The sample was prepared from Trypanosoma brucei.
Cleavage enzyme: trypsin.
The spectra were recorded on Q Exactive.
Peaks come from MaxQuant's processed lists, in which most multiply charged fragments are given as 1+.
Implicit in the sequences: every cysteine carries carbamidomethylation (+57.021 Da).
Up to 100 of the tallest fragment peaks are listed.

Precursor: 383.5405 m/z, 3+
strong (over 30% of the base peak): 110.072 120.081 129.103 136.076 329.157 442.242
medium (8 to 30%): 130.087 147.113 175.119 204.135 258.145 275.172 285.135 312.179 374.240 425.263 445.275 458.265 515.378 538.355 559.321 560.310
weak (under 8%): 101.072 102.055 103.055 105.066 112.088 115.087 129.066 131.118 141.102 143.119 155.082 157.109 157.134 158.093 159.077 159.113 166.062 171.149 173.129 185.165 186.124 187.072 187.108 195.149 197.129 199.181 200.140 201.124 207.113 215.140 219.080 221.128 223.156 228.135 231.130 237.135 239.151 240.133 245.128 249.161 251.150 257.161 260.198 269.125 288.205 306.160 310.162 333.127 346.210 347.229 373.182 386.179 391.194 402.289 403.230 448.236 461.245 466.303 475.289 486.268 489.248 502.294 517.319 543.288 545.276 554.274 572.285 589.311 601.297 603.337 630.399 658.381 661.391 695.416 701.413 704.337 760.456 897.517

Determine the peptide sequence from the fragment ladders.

The neutral mass is 1147.600 Da for the 3+ precursor at m/z 383.5405.

y fragments, read from the C-terminus, starting with one water and one proton (19.018):
y1 147.113: +128.095 = K
y2 275.172: +128.059 = Q
y3 374.240: +99.068 = V
y4 445.275: +71.035 = A
y5 560.310: +115.035 = D
Beyond the last y ion, up to the whole peptide (MH+): 588.30 = a gap, left open

b series, N-terminal residue first, counted from a proton (1.007):
b(n) 329.157: +328.150 = a gap, left open
b(n) 442.242: +113.085 = L/I
b(n) 589.311: +147.069 = F
b(n) 704.337: +115.026 = D

That gives [gap 328.150]LFDAVQK; these steps do not settle the rest. Read L as L or I.

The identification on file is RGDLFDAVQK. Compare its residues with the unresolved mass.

Gap 328.150 -> RGD (328.150)
Total: 1147.599 Da calculated, 1147.600 Da from the precursor.

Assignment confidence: 99%
Peaks accounted for:
101.072	imm(Q)
112.088	imm(R-NH3)
120.081	imm(F)
129.103	y1-H2O
130.087	y1-NH3
147.113	y1
159.077	int(DA-CO)
187.072	int(DA)
200.140	int(VQ-CO)
228.135	int(VQ)
257.161	y2-H2O
258.145	y2-NH3
275.172	y2
329.157	b3
374.240	y3
442.242	b4
445.275	y4
560.310	y5
572.285	b5-NH3
589.311	b5
704.337	b6